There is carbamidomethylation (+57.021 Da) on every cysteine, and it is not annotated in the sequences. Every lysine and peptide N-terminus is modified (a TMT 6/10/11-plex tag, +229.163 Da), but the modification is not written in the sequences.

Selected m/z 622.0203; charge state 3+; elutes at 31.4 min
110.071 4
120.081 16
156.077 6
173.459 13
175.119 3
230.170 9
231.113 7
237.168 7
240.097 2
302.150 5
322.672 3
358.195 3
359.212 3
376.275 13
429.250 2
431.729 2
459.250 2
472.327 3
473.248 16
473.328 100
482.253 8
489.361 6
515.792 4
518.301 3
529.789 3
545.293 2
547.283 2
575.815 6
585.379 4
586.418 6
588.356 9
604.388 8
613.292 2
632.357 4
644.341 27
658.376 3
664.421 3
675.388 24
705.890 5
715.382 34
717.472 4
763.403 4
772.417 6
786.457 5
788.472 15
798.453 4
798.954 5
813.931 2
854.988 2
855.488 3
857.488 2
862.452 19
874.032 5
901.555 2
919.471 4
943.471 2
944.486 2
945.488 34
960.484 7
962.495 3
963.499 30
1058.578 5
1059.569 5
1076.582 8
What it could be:
#1 EVGEAFTILSDPK - confident
PTMs: only the fixed ones
Molecular formula: C79[13C]8H140N16[15N]2O26
Error: -0.2 ppm
Cleavages seen: 10 of 12
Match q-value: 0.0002
Protein match: DnaJ homolog subfamily C member 7 (DNAJC7, Q99615)
Location: 430-442
Neutral mass: 1863.039 Da
Fragment ions:
- y(1), 376.275
- y(2), 473.328
- y(2)²⁺, 237.168
- y(3), 588.356
- y(4), 675.388
- y(5), 788.472
- y(6), 901.555
- b(1), 359.212
- b(4), 644.341
- b(5), 715.382
- b(6), 862.452
- b(7), 963.499
- b(8), 1076.582
- b(7)-H2O, 945.488
- b(8)-H2O, 1058.578
- imm. F, 120.081
- intact tag, 230.170

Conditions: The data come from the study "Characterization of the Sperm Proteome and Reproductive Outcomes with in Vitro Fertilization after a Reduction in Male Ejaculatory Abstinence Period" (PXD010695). Taxon: Homo sapiens. Sample conditions: material: sperm from semen; clinical group: normal. Proteolytic enzyme: trypsin. Instrument and fragmentation method: Orbitrap Fusion, HCD.